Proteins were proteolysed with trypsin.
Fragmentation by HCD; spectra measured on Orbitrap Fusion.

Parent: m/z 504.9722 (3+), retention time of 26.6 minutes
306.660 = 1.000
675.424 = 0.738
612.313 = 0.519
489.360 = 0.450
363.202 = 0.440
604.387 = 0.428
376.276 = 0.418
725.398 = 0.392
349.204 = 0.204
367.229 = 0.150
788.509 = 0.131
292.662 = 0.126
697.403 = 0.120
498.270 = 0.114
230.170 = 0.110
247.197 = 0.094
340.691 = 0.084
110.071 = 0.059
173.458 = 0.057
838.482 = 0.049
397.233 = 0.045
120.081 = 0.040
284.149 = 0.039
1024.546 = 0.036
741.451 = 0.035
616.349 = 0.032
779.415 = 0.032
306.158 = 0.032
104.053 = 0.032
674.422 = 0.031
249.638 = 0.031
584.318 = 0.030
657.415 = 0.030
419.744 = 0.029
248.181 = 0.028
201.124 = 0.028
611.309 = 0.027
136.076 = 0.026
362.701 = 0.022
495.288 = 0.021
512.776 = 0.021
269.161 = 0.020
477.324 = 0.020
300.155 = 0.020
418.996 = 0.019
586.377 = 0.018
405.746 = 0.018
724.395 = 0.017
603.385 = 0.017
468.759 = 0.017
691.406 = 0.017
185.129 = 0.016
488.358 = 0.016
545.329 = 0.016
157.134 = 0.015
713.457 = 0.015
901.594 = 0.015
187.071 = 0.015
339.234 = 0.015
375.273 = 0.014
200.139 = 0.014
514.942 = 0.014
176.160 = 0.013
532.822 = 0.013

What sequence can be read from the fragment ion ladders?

The neutral mass calculated from the precursor m/z 504.9722 and charge 3+ is 1511.895 Da.

In the y series, reading runs from the C-terminus and begins at water plus a proton (19.018):
y1 376.276: +357.258 = K(+229.16)
y2 489.360: +113.084 = L/I
y3 604.387: +115.027 = D
y4 675.424: +71.037 = A
y5 788.509: +113.085 = L/I
y6 901.594: +113.085 = L/I
Step from the final y ion to the whole peptide (MH+): 611.31 = an unassigned stretch

b ladder from the N-terminus, baseline proton = 1.007:
b1 367.229: +366.222 = H with the terminal +229.16
b2 498.270: +131.041 = M
b3 612.313: +114.043 = N
b4 725.398: +113.085 = L/I
b5 838.482: +113.084 = L/I
b 1024.546: +186.064 = a gap that fits W, or A + D, or E + G (order open)
(MH+ - H2O) less the final b ion: 470.35 = a gap that fits K(+229.16) + L/I (order open)

The match is (+229.16)-HMNLLADLK(+229.16) (calculated mass 1511.890 Da). The ladders do not distinguish L from I.

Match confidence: 99%
Annotation:
Imm-M	104.053
Imm-H	110.071
int(LA-CO)	157.134
int(LA)	185.129
int(AD)	187.071
intact tag	230.170
b2^2+	249.638
int(LAD)	300.155
b3^2+	306.660
a1	339.234
b4^2+	363.202
b1	367.229
y1	376.276
b5^2+	419.744
y2	489.360
b2	498.270
b7^2+	512.776
a3	584.318
y3-H2O	586.377
y3	604.387
b3	612.313
y4-H2O	657.415
y4	675.424
a4	697.403
b4	725.398
y5	788.509
b5	838.482
y6	901.594
b7	1024.546